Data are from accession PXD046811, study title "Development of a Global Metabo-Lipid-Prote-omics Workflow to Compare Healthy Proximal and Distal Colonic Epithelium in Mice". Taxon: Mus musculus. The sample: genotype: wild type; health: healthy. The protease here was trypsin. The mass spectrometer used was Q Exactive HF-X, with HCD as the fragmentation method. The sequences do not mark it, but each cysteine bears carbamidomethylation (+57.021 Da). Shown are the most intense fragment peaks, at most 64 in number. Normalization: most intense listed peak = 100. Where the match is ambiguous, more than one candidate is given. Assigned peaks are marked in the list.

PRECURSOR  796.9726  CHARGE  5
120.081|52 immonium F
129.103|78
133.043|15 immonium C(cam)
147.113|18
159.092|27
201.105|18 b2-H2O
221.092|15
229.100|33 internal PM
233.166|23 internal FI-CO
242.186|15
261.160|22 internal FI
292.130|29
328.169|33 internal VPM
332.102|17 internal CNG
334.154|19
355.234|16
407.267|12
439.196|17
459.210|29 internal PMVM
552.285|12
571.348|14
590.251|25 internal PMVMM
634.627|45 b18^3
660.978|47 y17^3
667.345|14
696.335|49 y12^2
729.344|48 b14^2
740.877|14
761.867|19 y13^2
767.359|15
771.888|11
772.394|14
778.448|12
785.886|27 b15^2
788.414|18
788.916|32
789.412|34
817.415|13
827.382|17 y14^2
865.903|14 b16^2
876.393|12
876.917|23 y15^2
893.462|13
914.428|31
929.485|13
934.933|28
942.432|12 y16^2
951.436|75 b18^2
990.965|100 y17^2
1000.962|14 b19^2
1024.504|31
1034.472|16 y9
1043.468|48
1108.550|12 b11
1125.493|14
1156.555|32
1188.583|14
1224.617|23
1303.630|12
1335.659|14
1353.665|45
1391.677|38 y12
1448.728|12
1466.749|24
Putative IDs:
1. AFITHSGSHGIYEGICNGVPMVMMPLFGDQMDNAKR: very likely
Formula: C172H266N48O51S5; Share of listed intensity explained: 50%; Bonds covered: 12 of 35; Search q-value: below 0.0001; Precursor neutral mass: 3979.827 Da; Residues whose order the peaks leave open: A1-I11, Y12-G14, N17-G18, P25-F27, G28-R36
Further peaks fit a co-eluting peptide: GYAFIEFASFEDAK/2 at m/z 797.87, with y1 147.113, b2 221.092, b3 292.130, b4 439.196, b5 552.285, y7 767.359, y8 914.428, y9 1043.468, y10 1156.555, y11 1303.630